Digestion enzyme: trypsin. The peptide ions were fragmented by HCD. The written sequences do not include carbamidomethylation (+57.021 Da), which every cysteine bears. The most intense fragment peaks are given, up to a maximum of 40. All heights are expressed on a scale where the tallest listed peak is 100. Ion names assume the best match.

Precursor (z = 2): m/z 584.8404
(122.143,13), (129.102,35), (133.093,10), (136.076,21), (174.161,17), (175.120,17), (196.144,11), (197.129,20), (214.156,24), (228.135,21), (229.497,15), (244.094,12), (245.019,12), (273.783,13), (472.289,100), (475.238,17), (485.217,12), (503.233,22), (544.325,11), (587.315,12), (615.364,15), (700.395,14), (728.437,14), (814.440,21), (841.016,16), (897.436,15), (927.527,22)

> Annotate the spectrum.
y(4) 472.289
a(2) 214.156
y(8) 927.527
y(7) 814.440
y(1) 175.120
y(6) 700.395
y(5) 587.315

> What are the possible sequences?
QLLNLDPSIR
ID confidence: 99%

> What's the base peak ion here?
Peak m/z 472.289 -> y(4): the last 4 residues (PSIR), charge 1+.

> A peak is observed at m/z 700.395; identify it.
Identity of m/z 700.395: y(6) - the last 6 residues (LDPSIR), charge 1+.